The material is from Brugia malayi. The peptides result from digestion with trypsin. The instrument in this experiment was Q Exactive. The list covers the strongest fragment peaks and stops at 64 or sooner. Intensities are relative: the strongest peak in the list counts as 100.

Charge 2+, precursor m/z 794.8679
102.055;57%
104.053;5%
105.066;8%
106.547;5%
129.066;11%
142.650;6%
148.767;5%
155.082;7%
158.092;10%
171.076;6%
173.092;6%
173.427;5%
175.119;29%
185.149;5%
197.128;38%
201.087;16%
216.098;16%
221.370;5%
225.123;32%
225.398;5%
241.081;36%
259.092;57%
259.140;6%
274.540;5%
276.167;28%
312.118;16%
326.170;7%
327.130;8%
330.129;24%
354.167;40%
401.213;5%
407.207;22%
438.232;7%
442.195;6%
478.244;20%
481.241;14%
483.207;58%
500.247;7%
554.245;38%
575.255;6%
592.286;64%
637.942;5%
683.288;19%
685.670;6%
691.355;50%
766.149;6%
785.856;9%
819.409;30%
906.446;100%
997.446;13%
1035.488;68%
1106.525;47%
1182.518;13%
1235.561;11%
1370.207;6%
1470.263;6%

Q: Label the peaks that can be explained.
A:
175.119 → y1 +R
276.167 → y2 +T
407.207 → y3 +M
478.244 → y4 +A
592.286 → y5 +N
691.355 → y6 +V
819.409 → y7 +Q
906.446 → y8 +S
1035.488 → y9 +E
1106.525 → y10 +A
1235.561 → y11 +E
225.123 → b2 +(pyro)-QI
354.167 → b3 +E
483.207 → b4 +E
554.245 → b5 +A
683.288 → b6 +E
997.446 → b9 +SQV
1182.518 → b11 +NA
158.092 → y1-NH3
259.140 → y2-NH3
575.255 → y5-NH3
197.128 → a2
326.170 → a3
785.856 → parent-H2O^2
173.092 → int. EA-CO
201.087 → int. EA
216.098 → int. SQ
241.081 → int. EE-H2O
259.092 → int. EE
312.118 → int. EEA-H2O
330.129 → int. EEA
102.055 → E immonium
104.053 → M immonium

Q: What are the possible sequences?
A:
- (pyro)-QIEEAESQVNAMTR: 99%